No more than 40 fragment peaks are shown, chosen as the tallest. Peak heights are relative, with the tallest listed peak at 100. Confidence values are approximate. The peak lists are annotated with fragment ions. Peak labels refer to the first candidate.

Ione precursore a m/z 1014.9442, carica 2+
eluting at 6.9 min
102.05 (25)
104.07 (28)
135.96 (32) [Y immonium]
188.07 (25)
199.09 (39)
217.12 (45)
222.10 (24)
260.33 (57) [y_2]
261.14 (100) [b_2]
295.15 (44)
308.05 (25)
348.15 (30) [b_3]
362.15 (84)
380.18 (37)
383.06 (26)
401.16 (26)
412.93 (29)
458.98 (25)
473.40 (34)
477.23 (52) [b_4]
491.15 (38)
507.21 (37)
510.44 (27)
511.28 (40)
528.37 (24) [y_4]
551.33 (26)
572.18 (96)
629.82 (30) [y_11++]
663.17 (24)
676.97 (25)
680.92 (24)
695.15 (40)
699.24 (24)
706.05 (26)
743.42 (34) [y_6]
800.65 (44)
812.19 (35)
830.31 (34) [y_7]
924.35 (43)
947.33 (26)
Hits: {"MESEYMAQTQSTNHMIK": "99%"}
Molecular formula: C83H133N23O30S3
Error: -0.6 ppm
Share of listed intensity explained: 27%
Bonds covered: 8 of 16
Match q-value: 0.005
Measured neutral mass: 2027.874 Da

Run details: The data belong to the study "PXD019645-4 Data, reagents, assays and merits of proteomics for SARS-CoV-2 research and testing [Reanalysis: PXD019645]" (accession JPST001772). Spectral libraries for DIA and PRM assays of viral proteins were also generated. Enzyme used for proteolysis: trypsin. Note that the instrument was Orbitrap Fusion Lumos. Low-resolution MS/MS; allow 0.5 m/z on fragment masses.